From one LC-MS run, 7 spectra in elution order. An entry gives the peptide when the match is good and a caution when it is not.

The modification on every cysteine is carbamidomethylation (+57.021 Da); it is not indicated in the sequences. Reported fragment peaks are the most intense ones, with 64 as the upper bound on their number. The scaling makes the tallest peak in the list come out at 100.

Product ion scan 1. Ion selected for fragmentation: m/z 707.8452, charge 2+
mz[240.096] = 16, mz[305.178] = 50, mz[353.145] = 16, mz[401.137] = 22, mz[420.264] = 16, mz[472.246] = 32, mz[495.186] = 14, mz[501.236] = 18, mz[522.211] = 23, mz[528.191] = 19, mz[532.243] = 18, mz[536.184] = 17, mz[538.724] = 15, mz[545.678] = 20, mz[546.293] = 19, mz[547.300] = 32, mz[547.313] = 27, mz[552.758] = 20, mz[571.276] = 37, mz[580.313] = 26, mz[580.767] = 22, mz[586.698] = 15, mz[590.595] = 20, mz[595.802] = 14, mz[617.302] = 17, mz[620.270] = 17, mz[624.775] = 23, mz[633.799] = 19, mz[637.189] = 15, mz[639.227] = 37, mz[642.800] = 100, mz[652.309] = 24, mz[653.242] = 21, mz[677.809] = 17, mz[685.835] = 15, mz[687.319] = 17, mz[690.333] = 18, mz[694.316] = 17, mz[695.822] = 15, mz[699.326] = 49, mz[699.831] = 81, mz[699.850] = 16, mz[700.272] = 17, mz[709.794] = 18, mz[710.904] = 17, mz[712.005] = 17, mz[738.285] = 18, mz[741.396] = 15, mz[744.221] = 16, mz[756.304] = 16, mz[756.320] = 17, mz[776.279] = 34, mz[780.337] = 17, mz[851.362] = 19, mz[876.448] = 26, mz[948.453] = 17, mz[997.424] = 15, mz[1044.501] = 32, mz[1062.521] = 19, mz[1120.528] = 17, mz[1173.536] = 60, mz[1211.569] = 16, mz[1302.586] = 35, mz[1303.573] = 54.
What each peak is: none made
Possible sequences: unknown
Precursor neutral mass: 1413.676 Da

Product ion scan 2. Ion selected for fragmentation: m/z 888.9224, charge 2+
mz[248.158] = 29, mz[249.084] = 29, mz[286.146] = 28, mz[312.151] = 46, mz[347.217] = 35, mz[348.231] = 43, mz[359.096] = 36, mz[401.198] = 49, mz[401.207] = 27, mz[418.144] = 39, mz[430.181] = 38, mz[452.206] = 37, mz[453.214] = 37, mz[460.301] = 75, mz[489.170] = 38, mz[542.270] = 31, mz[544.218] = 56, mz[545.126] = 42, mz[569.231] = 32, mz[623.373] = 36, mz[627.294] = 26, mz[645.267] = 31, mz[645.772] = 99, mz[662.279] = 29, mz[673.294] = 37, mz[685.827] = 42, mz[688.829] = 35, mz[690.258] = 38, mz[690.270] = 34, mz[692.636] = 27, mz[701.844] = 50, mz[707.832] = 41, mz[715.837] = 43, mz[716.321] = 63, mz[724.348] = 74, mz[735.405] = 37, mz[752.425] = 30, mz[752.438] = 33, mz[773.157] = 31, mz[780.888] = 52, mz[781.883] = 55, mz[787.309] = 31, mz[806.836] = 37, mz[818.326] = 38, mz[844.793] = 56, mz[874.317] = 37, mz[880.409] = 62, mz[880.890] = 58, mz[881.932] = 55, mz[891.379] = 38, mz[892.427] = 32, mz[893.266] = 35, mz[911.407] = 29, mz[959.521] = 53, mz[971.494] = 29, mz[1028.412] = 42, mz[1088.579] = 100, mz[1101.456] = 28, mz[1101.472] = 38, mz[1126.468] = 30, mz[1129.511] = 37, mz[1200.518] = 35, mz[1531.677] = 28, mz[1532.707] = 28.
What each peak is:
y(12)^2 724.348
precursor-NH3^2 880.409
y(8) 959.521
y(13)^2 780.888
b(4) 401.198
b(3)-H2O 312.151
y(12)-NH3^2 715.837
b(7) 818.326
internal ACEQ 489.170
y(5) 623.373
y(11)^2 688.829
b(6) 690.270
b(10)-NH3^2 569.231
internal HQYL 542.270
a(6) 662.279
y(2) 248.158
Possible sequences:
- SELACEQAHQYLVTK	confident, 99%
Mods: only the fixed ones | Theoretical neutral mass: 1775.8512 Da | Backbone bonds with an ion: 7 of 14 | Precursor neutral mass: 1775.830 Da

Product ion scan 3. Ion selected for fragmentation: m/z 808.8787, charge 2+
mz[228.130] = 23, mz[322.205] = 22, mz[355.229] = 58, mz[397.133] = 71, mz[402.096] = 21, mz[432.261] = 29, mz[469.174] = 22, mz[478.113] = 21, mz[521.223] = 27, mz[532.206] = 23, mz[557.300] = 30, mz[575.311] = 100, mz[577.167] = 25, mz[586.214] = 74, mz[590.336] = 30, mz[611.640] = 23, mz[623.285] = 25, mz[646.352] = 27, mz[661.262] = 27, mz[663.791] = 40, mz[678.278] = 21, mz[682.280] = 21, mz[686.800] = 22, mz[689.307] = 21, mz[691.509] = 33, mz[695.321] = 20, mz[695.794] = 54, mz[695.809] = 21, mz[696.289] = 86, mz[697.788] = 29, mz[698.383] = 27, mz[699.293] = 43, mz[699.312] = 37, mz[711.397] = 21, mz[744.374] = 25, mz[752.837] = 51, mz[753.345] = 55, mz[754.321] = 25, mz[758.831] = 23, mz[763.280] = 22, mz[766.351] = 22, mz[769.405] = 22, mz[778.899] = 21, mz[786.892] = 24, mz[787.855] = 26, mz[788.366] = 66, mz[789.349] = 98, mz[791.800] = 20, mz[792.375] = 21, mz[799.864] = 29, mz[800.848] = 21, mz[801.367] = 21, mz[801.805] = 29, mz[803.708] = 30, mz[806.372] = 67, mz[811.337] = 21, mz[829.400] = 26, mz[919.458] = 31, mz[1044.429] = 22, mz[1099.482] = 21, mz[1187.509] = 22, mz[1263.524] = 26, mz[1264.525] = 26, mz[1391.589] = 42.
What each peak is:
y(6) 575.311
y(8)-NH3 789.349
y(8) 806.372
y(8)-H2O 788.366
b(3) 355.229
y(9) 919.458
y(6)-H2O 557.300
y(7) 646.352
y(13)-H2O^2 686.800
y(13)^2 695.809
b(10) 1099.482
Possible sequences:
- LIQD[Dehydrated]DMICAGSVQGK	tentative, 40%
- LIQDD[Dehydrated]MICAGSVQGK	tentative, 40%
These differ only in where the modification sits.
Precursor neutral mass: 1615.743 Da

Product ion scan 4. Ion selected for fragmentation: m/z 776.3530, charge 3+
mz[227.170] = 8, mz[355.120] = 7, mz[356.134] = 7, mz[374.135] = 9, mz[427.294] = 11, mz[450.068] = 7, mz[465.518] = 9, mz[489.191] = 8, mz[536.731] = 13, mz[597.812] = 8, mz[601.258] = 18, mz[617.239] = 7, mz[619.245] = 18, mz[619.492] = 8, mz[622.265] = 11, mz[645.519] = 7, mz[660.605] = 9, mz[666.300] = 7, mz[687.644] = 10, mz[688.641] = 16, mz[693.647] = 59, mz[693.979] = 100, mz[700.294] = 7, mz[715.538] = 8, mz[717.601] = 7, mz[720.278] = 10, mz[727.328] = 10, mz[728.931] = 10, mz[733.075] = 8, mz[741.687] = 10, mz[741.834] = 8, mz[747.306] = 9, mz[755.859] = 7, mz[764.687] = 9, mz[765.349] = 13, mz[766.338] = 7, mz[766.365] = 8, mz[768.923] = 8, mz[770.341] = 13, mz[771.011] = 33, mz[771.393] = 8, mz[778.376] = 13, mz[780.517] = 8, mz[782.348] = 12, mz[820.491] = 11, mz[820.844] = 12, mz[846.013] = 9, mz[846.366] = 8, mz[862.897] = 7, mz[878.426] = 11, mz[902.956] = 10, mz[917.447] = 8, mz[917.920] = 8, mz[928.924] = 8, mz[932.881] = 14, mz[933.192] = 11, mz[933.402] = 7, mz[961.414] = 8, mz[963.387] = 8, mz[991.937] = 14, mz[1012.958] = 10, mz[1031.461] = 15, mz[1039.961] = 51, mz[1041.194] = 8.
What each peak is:
y(17)^2 1039.961
y(17)-NH3^2 1031.461
precursor-H2O^3 770.341
y(6) 765.349
y(7) 878.426
y(15)-H2O^2 917.920
b(8) 961.414
b(6)-H2O 700.294
Possible sequences:
- FTPEENKDYSHTLTCVTER	tentative, 60%
Precursor neutral mass: 2326.037 Da

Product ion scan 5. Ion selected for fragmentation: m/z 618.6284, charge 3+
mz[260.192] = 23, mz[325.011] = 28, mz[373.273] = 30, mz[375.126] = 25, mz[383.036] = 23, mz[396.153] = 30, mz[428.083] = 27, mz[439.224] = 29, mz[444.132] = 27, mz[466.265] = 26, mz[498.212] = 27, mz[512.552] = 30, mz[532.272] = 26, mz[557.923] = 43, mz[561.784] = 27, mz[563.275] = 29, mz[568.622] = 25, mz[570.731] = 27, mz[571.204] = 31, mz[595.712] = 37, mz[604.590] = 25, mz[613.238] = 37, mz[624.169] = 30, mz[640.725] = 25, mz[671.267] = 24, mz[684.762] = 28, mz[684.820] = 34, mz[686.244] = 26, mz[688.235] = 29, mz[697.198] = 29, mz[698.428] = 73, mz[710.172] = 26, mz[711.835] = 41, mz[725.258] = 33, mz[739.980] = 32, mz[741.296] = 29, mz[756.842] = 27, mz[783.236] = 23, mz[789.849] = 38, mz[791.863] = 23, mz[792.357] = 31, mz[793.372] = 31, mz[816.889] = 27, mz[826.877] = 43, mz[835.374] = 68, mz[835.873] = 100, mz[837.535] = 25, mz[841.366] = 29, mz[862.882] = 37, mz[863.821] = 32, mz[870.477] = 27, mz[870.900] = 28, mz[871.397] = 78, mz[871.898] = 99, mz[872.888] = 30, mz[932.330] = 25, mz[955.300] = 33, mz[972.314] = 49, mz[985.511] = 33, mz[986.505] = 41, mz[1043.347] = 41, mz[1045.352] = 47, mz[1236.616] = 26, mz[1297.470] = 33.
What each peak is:
y(14)^2 13C 835.873
y(6) 698.428
y(14)^2 835.374
y(14)-NH3^2 826.877
y(12)^2 711.835
y(9) 985.511
y(3) 373.273
b(13)^2 741.296
y(15)^2 870.900
y(10)^2 561.784
y(8) 870.477
y(11) 1236.616
y(2) 260.192
y(13)^2 791.863
Possible sequences:
- IASCWNHDGDPVELLK	fairly confident, 90%
Mods: only the fixed ones | Theoretical neutral mass: 1852.8778 Da | Backbone bonds with an ion: 11 of 15 | Precursor neutral mass: 1852.863 Da

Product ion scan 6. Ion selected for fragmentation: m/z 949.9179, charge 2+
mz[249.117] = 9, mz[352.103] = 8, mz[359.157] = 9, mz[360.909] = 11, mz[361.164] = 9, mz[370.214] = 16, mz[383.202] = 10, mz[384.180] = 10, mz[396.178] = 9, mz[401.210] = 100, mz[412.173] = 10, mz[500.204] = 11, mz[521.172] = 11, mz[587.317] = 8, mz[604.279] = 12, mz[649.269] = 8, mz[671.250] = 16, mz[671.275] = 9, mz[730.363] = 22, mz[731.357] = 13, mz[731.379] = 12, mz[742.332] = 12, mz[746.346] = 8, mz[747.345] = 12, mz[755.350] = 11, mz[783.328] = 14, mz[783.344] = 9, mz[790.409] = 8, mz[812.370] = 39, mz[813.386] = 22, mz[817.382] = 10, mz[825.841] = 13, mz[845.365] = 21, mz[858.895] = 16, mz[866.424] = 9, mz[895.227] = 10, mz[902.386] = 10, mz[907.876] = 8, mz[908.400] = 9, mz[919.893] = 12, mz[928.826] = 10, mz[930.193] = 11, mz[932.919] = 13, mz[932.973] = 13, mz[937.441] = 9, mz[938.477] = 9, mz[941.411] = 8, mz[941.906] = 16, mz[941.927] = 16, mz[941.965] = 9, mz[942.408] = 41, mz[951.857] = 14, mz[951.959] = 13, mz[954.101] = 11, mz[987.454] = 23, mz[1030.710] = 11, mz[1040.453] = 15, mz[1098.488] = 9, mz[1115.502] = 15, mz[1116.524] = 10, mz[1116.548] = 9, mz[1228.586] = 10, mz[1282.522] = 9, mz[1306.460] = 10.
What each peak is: none made
Possible sequences: no reliable match
Precursor neutral mass: 1897.821 Da

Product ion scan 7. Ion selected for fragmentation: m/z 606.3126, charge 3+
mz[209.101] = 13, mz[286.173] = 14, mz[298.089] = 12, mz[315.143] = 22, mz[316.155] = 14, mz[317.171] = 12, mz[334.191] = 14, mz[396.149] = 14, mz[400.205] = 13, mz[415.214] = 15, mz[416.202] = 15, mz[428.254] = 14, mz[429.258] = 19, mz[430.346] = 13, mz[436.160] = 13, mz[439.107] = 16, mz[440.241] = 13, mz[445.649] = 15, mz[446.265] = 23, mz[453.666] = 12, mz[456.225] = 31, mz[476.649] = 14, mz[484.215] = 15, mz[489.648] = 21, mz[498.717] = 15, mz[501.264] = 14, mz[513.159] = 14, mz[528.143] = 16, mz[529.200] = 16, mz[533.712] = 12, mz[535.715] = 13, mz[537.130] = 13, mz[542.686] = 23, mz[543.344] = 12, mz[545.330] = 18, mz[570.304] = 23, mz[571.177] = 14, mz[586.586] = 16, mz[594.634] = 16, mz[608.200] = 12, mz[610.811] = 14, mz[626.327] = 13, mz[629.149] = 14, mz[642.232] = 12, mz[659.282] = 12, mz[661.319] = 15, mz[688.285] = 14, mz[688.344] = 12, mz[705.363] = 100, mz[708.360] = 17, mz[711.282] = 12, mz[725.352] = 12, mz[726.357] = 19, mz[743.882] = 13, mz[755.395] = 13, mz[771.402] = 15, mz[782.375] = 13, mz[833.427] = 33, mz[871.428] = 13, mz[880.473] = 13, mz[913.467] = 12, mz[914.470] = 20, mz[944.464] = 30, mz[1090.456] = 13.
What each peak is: none made
Possible sequences: no reliable match
Precursor neutral mass: 1815.916 Da

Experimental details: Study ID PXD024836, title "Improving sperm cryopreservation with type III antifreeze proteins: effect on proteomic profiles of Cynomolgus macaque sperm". The study asks how antifreeze protein III (AFP III) protects cynomolgus macaque sperm during cryopreservation. Sperm proteomes of three groups were compared: fresh sperm, sperm frozen-thawed without AFP III, and sperm frozen-thawed with 0.1 µg/ml AFP III. The sample: organism: Macaca fascicularis; material: sperm. Protease: trypsin. The instrument used was timsTOF Pro.